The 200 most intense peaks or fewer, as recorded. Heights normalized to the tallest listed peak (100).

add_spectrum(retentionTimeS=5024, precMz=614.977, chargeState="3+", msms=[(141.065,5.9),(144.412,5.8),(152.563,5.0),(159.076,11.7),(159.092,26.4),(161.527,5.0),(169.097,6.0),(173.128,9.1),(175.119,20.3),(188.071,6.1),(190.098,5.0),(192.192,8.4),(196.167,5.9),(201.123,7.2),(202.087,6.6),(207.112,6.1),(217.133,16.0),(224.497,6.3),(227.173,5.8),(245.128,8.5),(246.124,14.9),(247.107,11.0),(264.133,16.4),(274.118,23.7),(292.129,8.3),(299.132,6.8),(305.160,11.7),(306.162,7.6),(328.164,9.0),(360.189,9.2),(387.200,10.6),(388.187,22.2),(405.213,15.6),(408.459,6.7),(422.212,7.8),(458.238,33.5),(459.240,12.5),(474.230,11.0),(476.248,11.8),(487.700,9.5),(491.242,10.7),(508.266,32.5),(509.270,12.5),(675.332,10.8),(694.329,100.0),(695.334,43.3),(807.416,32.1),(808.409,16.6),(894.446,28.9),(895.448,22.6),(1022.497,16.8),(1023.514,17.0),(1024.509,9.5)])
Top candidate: QYIAPFTGASIGEWFR (prob. 99%)
PTMs: none
Matched intensity: 76%
Backbone bonds with an ion: 9 of 15
Protein match: ATP synthase subunit alpha (MMYC01_208904, A0A175VRU2)
Specificity: one end was not made by the enzyme
Order not shown by the fragments: Q1-Y2, P5-T7, G8-A9, G12-E13, W14-F15
Peak labels: 141.065 (internal TG-18), 159.076 (internal TG), 159.092 (imm W), 169.097 (internal AP), 173.128 (internal SI-28), 175.119 (y1), 201.123 (internal SI), 217.133 (internal PF-28), 245.128 (internal PF), 246.124 (y3-17(2+)), 264.133 (a2), 274.118 (b2-18), 292.129 (b2), 305.160 (y2-17), 387.200 (b3-18), 388.187 (b3-17), 405.213 (b3), 458.238 (b4-18), 459.240 (b4-18 13C), 476.248 (b4), 491.242 (y3-17), 508.266 (y3), 509.270 (y3 13C), 675.332 (y12-18(2+)), 694.329 (y5), 695.334 (y5 13C), 807.416 (y6), 894.446 (y7), 895.448 (y7 13C), 1022.497 (y9)

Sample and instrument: The sample was prepared from Madurella mycetomatis. The digest was prepared with trypsin. Spectra were recorded on Q Exactive using HCD fragmentation.